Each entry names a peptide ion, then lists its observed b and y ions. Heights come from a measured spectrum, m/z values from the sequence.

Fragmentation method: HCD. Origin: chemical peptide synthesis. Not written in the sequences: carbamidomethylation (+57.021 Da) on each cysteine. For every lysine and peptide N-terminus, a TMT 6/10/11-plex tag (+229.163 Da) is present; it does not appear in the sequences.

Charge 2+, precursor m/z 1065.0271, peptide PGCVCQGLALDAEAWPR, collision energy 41
{175.119, 26}[y1] {272.172, 52}[y2] {384.244, 18}[b2] {458.251, 15}[y3] {529.288, 60}[y4]
{544.275, 52}[b3] {643.344, 30}[b4] {729.368, 100}[y6] {803.374, 15}[b5] {844.395, 12}[y7]
{931.433, 10}[b6] {988.454, 37}[b7] {1028.516, 7}[y9] {1101.538, 15}[b8] {1172.575, 17}[b9]

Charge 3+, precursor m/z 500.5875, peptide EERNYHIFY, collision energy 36
{182.081, 7}[y1] {322.682, 2}[b3^2] {329.150, 7}[y2] {359.213, 2}[b1] {379.703, 8}[b4^2]
{461.235, 16}[b5^2] {488.255, 2}[b2] {529.764, 100}[b6^2] {586.307, 6}[b7^2] {758.399, 1}[b4]
{921.463, 6}[b5] {1058.522, 4}[b6]

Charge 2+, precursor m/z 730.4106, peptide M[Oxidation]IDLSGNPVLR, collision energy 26
{175.119, 47}[y1] {288.203, 4}[y2] {377.206, 27}[b1] {484.324, 13}[y4] {490.290, 10}[b2]
{598.367, 2}[y5] {605.317, 51}[b3] {655.389, 11}[y6] {718.401, 8}[b4] {742.421, 16}[y7]
{805.433, 5}[b5] {855.505, 100}[y8] {862.454, 4}[b6] {970.532, 26}[y9] {976.497, 32}[b7]
{1083.616, 30}[y10] {1172.618, 8}[b9] {1285.702, 14}[b10]